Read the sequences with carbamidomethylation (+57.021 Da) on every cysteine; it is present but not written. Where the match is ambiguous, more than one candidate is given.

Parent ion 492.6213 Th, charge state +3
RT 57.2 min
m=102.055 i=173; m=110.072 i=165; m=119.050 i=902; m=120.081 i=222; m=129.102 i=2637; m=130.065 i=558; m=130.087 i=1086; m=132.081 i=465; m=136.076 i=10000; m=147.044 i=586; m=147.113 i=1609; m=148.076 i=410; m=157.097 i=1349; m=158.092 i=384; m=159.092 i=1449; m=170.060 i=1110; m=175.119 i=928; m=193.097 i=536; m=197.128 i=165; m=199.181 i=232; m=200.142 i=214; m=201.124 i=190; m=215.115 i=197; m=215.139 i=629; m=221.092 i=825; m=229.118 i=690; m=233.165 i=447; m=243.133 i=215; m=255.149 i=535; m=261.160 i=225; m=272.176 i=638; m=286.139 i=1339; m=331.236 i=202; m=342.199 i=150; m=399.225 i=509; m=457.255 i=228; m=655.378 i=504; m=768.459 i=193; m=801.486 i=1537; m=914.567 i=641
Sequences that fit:
#1 YGVELIGAKVDAIK, 0.90
Modifications: none
Chemical formula: C68H114N16O20
Calculated monoisotopic mass: 1474.8395 Da
Fragment ions:
m=102.055 i=173 immonium E; m=110.072 i=165 ?; m=119.050 i=902 ?; m=120.081 i=222 ?; m=129.102 i=2637 y1-H2O; m=130.065 i=558 ?; m=130.087 i=1086 y1-NH3; m=132.081 i=465 ?; m=136.076 i=10000 immonium Y; m=147.044 i=586 ?; m=147.113 i=1609 y1; m=148.076 i=410 ?; m=157.097 i=1349 internal-GV; m=158.092 i=384 ?; m=159.092 i=1449 ?; m=170.060 i=1110 ?; m=175.119 i=928 ?; m=193.097 i=536 a2; m=197.128 i=165 ?; m=199.181 i=232 ?; m=200.142 i=214 internal-AK; m=201.124 i=190 internal-VE-CO; m=215.115 i=197 ?; m=215.139 i=629 internal-EL-CO; m=221.092 i=825 b2; m=229.118 i=690 internal-VE; m=233.165 i=447 ?; m=243.133 i=215 internal-EL; m=255.149 i=535 ?; m=261.160 i=225 ?; m=272.176 i=638 ?; m=286.139 i=1339 internal-GVE; m=331.236 i=202 y3; m=342.199 i=150 ?; m=399.225 i=509 internal-GVEL; m=457.255 i=228 b9-H2O²⁺; m=655.378 i=504 ?; m=768.459 i=193 ?; m=801.486 i=1537 y8; m=914.567 i=641 y9

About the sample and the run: The sample comes from Microbacterium sp. Proteins were separated by SDS-PAGE, gel bands were excised and digested with trypsin, and peptides were analysed by nanoLC-MS/MS with a 180-min gradient on a Q Exactive HF. Sample conditions: strain: HG3. The enzyme used for digestion was trypsin. Spectra from Q Exactive HF.